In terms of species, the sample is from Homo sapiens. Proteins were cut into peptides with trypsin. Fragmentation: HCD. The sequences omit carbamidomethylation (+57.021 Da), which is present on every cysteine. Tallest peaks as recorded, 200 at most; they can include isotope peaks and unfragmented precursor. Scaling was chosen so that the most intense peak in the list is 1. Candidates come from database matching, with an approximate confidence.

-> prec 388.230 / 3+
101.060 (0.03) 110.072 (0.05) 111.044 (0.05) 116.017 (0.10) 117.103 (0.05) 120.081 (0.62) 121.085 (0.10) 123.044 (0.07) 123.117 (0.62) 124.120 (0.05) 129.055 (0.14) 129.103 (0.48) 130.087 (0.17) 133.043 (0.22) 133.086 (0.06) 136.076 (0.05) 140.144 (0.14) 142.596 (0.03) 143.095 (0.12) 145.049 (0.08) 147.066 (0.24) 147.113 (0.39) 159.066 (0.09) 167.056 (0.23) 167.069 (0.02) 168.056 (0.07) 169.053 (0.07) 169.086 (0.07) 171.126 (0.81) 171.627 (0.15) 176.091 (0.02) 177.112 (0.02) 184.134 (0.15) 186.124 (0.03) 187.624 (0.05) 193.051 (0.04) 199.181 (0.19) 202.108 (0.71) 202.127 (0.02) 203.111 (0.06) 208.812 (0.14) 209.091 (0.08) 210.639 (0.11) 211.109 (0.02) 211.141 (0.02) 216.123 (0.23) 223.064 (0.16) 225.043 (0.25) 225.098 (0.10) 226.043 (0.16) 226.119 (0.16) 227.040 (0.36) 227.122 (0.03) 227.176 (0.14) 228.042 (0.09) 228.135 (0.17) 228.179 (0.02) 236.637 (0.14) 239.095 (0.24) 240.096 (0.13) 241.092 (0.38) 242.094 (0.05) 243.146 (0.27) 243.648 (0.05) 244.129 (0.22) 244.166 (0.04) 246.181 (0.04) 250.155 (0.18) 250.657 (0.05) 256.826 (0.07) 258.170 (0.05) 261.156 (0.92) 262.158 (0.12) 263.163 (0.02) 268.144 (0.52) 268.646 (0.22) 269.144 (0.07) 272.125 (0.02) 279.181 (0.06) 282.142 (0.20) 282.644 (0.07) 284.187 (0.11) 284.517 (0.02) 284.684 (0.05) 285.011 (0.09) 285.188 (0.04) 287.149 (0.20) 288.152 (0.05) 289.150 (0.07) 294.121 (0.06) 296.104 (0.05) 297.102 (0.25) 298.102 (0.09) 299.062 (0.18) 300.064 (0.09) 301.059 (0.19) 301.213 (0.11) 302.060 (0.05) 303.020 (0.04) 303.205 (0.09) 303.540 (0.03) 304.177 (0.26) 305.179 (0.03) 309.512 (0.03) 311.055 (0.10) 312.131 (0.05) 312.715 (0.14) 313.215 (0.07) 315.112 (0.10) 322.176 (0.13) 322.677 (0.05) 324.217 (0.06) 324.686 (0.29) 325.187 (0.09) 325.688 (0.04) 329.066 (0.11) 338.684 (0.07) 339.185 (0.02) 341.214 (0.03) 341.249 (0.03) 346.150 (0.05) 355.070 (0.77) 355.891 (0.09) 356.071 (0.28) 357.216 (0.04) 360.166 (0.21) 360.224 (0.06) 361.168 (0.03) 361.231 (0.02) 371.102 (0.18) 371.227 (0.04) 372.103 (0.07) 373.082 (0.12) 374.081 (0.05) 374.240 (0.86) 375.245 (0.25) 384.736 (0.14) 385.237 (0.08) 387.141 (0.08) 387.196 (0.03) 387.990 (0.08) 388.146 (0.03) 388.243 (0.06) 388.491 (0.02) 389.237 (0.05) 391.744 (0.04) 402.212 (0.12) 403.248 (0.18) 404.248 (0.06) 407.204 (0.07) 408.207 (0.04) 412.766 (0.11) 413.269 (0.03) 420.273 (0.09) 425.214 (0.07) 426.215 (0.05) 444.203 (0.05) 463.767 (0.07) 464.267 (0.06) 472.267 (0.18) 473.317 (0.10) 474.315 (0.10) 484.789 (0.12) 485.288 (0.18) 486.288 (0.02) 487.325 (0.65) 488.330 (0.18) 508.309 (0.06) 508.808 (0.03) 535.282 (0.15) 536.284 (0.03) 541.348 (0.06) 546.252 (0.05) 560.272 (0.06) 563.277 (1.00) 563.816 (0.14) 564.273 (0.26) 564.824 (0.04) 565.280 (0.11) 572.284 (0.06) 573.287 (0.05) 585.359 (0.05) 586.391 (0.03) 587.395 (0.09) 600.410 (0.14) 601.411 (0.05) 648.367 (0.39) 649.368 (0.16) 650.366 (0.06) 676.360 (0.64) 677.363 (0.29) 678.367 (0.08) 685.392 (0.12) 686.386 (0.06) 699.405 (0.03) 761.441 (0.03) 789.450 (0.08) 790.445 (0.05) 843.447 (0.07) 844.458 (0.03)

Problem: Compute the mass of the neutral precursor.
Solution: With 1.00728 as the proton mass, (m/z − 1.00728) × 3 = 1161.668 Da.

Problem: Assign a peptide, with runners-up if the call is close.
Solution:
- FRVCLLINK | near certain, 99%

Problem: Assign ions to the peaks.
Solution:
Imm-F 120.081
Imm-F M+1 121.085
y1-H2O+ 129.103
y1-NH3+ 130.087
Imm-C(cam) 133.043
y1+ 147.113
y3++ 187.624
b3++ 202.127
y2-H2O+ 243.146
y2-NH3+ 244.129
y4++ 244.166
y2+ 261.156
y2+ M+1 262.158
y2+ M+2 263.163
b4++ 282.142
b4++ M+1 282.644
b2-NH3+ 287.149
b2-NH3+ M+1 288.152
b2+ 304.177
b2+ M+1 305.179
b5++ 338.684
b5++ M+1 339.185
y3-NH3+ 357.216
y3+ 374.240
y3+ M+1 375.245
b3+ 403.248
b3+ M+1 404.248
y4+ 487.325
y4+ M+1 488.330
y8++ 508.309
y8++ M+1 508.808
a4+ 535.282
a4+ M+1 536.284
b4-NH3+ 546.252
b4+ 563.277
y5+ 600.410
y5+ M+1 601.411
a5+ 648.367
a5+ M+1 649.368
a5+ M+2 650.366
b5+ 676.360
b5+ M+1 677.363
b5+ M+2 678.367
b6+ 789.450

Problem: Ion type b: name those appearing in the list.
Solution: b2, b3, b4, b5 and b6.

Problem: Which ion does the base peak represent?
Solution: m/z 563.277 is assigned as b4+, that is, the first 4 residues (FRVC), charge 1+.